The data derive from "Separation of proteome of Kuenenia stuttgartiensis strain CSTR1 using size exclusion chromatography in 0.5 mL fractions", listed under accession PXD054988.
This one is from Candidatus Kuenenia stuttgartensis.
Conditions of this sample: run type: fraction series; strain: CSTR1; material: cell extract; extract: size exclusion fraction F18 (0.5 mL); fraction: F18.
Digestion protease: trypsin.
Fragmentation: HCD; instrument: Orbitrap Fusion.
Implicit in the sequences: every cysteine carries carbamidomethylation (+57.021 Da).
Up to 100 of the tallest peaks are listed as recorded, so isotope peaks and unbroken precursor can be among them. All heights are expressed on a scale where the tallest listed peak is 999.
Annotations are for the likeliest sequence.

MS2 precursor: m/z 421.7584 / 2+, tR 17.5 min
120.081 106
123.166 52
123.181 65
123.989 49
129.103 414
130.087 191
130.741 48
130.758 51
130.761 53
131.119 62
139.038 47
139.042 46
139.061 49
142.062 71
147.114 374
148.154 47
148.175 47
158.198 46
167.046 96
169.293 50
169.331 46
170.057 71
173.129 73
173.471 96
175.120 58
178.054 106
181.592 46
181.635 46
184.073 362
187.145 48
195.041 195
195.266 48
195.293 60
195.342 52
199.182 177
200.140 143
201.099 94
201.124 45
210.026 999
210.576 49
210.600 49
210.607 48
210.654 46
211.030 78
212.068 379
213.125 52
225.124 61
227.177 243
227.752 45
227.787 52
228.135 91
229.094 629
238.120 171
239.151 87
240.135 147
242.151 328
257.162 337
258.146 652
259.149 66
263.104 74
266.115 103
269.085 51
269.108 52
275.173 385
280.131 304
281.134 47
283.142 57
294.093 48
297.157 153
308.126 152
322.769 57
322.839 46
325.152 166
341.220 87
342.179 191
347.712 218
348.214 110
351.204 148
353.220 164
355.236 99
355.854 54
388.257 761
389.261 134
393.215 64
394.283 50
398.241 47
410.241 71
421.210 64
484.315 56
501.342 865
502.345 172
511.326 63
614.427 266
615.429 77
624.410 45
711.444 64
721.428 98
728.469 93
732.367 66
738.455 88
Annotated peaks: 147.11 (y(1)), 275.17 (y(2)), 388.26 (y(3)), 501.34 (y(4)), 614.43 (y(5)), 728.47 (y(6)), 229.09 (b(2)), 342.18 (b(3)), 129.10 (y(1)-18), 130.09 (y(1)-17), 257.16 (y(2)-18), 258.15 (y(2)-17), 484.32 (y(4)-17), 711.44 (y(6)-17), 212.07 (b(2)-17), 325.15 (b(3)-17), 201.10 (a(2)), 341.22 (internal NIL), 355.24 (internal LLQ), 259.15 (y(2)-17 iso1), 389.26 (y(3) iso1), 502.35 (y(4) iso1), 615.43 (y(5) iso1)
Best hit: NNILLQK
Certainty: 0.99
Monoisotopic mass: 841.5022 Da | Matched intensity: 46% | Cleavages seen: 6 of 6 | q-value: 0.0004 | Order not shown by the fragments: none